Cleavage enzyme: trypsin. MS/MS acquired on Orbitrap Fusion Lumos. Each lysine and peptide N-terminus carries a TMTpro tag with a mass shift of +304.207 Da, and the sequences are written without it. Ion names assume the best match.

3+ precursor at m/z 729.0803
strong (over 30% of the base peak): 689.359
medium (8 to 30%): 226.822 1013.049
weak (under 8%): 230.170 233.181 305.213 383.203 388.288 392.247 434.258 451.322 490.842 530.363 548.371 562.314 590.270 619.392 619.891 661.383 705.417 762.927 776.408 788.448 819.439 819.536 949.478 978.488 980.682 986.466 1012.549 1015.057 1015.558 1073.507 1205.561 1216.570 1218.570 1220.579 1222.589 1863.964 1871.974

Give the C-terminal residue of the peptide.
That is lysine (K).

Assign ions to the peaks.
y1 +K at 451.322; y2 +P at 548.371; y3 +K at 980.682; y3^2 at 490.842; y6^2 +AAD at 619.392; y8^2 +GD at 705.417; y9^2 +N(deam) at 762.927; b1 +E at 434.258; b2 +Q at 562.314; b3 +V at 661.383; b4 +N(deam) at 776.408; b9 at 1205.561; b10^2 +K at 819.439; y2-H2O at 530.363; b8-NH3 at 1073.507; intact tag at 305.213; y6^2 iso1 at 619.891

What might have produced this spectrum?
EQVN(deam)GDAADKPK (firm)

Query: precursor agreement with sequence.
The error is -0.8 ppm relative to the theoretical m/z of 729.0809.

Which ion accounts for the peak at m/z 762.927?
The ion at m/z 762.927 is y9^2, corresponding to the last 9 residues (NGDAADKPK), charge 2+.

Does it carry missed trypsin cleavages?
Missed cleavages: none.

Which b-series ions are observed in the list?
b1, b2, b3, b4, b9 and b10.